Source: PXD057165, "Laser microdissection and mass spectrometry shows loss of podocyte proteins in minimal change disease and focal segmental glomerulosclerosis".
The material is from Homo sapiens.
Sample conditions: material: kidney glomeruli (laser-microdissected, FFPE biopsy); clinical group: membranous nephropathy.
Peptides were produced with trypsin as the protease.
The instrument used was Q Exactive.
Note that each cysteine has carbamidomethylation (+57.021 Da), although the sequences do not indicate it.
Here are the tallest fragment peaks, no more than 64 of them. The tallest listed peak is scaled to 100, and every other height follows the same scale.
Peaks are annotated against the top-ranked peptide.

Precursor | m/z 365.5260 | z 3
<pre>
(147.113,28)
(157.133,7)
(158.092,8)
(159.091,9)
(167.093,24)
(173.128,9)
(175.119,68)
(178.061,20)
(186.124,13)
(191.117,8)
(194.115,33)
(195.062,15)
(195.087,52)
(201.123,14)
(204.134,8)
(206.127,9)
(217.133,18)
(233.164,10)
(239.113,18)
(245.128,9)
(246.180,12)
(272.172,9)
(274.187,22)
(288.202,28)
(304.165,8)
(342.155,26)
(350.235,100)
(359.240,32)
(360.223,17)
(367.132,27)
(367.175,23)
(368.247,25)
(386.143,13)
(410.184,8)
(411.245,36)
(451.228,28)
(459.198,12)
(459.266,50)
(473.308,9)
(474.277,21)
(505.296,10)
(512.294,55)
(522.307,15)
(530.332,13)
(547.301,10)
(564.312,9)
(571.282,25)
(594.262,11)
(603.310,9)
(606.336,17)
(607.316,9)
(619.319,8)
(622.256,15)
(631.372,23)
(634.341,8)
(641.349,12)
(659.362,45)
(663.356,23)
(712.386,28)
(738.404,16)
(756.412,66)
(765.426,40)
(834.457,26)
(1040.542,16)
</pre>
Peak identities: 147.113 -> y1 | 246.180 -> y2 | 360.223 -> y3 | 473.308 -> y4 | 239.113 -> b2 | 459.198 -> b4 | 622.256 -> b5 | 594.262 -> a5
Top candidate: THYGYINVK
Confidence: 0.90
Other possibilities: none
Modifications: none | Chemical formula: C51H75N13O14 | Theoretical neutral mass: 1093.5556 Da | Precursor mass error: +0.5 ppm | Share of listed intensity explained: 9% | Cleavages seen: 6 of 8 | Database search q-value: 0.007 | Protein: Alpha-N-acetylgalactosaminide alpha-2,6-sialyltransferase 3 (ST6GALNAC3, Q8NDV1) | Protein positions: 60-68